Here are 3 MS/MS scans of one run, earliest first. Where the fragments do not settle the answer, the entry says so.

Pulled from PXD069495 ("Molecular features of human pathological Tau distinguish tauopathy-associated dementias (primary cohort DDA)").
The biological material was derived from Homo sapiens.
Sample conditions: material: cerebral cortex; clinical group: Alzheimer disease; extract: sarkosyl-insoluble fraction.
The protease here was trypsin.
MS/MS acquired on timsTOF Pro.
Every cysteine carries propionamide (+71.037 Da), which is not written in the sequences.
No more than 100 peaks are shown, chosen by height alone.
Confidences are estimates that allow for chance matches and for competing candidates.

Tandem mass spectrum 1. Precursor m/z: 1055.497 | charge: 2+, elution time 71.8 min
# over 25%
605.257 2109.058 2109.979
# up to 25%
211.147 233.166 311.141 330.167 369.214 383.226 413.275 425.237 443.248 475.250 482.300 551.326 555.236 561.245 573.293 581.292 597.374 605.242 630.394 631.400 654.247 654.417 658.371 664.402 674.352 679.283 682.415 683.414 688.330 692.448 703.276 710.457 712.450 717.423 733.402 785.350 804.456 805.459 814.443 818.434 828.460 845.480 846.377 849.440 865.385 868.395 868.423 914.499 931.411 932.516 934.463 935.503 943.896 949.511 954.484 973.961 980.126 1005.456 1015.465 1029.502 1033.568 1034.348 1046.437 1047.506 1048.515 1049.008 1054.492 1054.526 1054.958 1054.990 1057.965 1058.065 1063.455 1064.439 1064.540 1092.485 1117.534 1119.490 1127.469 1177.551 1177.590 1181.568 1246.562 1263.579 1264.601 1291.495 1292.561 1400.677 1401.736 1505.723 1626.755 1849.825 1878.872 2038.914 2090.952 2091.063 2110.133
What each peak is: 630.394 = y6; 717.423 = y7 +S; 804.456 = y8 +S; 935.503 = y9 +M; 1064.540 = y10 +E; 1505.723 = y14; 1849.825 = y17 +DND; 605.257 = b5; 931.411 = b8 +PTQ; 1046.437 = b9 +D; 1047.506 = y10-NH3; 785.350 = b7-H2O; 233.166 = a2; 2109.979 = parent; 805.459 = y8+i; 1048.515 = y10-NH3+i
Putative peptide: IFDNDPTQDEMSSSLLAAR (confidence 90%)
Formula: C88H140N24O34S; Calculated mass: 2108.9684 Da; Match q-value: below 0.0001

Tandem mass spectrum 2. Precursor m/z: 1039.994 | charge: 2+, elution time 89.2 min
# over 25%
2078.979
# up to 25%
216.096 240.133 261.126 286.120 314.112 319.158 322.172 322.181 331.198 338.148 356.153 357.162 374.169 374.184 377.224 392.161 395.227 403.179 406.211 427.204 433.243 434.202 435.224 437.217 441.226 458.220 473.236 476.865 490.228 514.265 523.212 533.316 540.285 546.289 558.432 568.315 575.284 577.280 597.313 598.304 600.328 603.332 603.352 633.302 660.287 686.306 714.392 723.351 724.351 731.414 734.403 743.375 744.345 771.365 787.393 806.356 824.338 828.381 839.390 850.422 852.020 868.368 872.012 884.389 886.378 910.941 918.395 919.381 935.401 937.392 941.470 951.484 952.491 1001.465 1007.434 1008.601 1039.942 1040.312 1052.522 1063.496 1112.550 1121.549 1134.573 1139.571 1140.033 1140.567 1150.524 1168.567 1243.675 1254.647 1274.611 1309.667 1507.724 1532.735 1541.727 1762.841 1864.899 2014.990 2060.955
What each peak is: 806.356 = y6; 935.401 = y7 +E; 1063.496 = y8 +K; 1762.841 = y15; 216.096 = b2 +NT; 374.169 = b4 +TG; 473.236 = b5 +V; 1507.724 = b14; 744.345 = y12-H2O²⁺; 356.153 = b4-H2O; 686.306 = b7-NH3; 886.378 = b9-NH3; 2078.979 = parent
Putative peptide: NTTGVTEEALKEFSMM[Oxidation]FK (confidence 45%) / NTTGVTEEALKEFSM[Oxidation]MFK (confidence 45%)

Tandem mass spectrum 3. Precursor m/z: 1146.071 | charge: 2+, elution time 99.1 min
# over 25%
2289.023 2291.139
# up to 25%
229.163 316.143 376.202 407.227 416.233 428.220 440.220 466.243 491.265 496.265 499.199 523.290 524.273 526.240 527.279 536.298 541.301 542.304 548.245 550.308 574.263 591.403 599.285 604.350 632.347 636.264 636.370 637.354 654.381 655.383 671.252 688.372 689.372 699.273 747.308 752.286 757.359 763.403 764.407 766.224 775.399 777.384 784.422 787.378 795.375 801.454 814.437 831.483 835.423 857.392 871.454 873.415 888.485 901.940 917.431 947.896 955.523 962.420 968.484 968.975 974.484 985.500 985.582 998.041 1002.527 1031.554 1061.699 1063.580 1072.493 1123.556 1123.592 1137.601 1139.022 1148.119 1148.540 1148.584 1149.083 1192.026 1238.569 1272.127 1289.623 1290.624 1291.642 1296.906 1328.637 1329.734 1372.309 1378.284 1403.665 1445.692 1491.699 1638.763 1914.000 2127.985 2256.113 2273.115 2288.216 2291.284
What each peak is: 491.265 = y4; 604.350 = y5 +I; 831.483 = y7 +NL; 1289.623 = y11; 1403.665 = y12 +N; 541.301 = b5; 654.381 = b6 +L; 801.454 = b7 +F; 888.485 = b8 +S; 1002.527 = b9 +N; 523.290 = b5-H2O; 524.273 = b5-NH3; 636.370 = b6-H2O; 637.354 = b6-NH3; 784.422 = b7-NH3; 871.454 = b8-NH3; 985.500 = b9-NH3; 1328.637 = b12-NH3; 2291.139 = parent; 655.383 = b6+i; 1290.624 = y11+i
Putative peptide: ELLNALFSNPMDDNLICAVK (confidence 90%)
Formula: C100H163N25O32S2; Calculated mass: 2290.1337 Da; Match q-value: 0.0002